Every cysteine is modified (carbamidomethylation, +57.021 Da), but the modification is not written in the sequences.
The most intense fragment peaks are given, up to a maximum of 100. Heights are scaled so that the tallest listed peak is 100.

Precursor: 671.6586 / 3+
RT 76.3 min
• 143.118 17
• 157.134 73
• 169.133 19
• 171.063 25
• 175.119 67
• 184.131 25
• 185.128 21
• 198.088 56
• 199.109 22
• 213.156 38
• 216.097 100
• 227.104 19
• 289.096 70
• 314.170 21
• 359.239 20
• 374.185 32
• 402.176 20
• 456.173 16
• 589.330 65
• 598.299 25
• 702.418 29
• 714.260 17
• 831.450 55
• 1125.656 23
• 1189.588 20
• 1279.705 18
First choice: ACGLPVPENDEEITEALR, 99%
Molecular formula: C84H137N23O32S
Precursor error: +0.9 ppm
Matched intensity: 63%
Backbone bonds with an ion: 8 of 17
Residues whose order the peaks leave open: A1-G3, P5-V6, P7-E11, T14-E15, A16-L17
Annotated peaks:
157.13,int. AL-CO
289.10,b3
175.12,y1
589.33,y5
831.45,y7
374.19,a4
702.42,y6
598.30,b6
199.11,int. PE-CO
185.13,int. AL
314.17,int. EAL
402.18,b4
359.24,y3
227.10,int. PE
714.26,int. PENDEE
456.17,int. PEND

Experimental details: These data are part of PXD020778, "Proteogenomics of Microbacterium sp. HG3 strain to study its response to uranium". The biological source of the sample is Microbacterium sp. Sample details: strain: HG3. Peptides were produced with trypsin as the protease. Acquisition instrument: Q Exactive HF.